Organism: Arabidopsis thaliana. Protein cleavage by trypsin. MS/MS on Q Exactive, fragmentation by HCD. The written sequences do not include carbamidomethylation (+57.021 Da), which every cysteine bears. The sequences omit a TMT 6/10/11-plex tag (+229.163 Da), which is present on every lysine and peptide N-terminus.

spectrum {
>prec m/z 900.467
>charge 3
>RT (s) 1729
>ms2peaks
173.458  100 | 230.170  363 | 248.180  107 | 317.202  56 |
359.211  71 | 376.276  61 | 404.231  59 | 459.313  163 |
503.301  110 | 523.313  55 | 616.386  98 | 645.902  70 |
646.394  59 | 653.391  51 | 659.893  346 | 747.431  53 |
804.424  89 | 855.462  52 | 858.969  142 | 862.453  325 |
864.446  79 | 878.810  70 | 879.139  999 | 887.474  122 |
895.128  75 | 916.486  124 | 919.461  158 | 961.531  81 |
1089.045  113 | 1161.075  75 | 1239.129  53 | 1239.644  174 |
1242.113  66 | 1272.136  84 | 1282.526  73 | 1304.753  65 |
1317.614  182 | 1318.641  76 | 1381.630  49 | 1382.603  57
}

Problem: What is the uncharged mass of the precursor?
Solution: That works out to 2698.379 Da: (m/z − 1.00728) × 3.

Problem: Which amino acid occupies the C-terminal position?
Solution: Lysine (K).

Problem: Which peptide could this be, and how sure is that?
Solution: SSVLMDVKPWDDETDM[+15.9949]K 99%

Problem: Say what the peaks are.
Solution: tag ion 230.170, b1 317.202, y1 376.276, b2 404.231, y2-64 459.313, b3 503.301, y2 523.313, b4 616.386, b8^2 659.893, b5 747.431, y5-64 804.424, b11^2 858.969, b6 862.453, p-64^3 879.139, b12^2 916.486, y6-64 919.461, b7 961.531, b15^2 1089.045, y9-64 1317.614

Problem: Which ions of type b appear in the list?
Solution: b1, b2, b3, b4, b5, b6, b7, b8, b11, b12 and b15.

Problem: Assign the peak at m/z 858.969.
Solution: At m/z 858.969: b11^2, corresponding to the first 11 residues (SSVLMDVKPWD), charge 2+.

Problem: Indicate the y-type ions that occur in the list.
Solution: y1 and y2.

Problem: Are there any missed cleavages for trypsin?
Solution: No, none.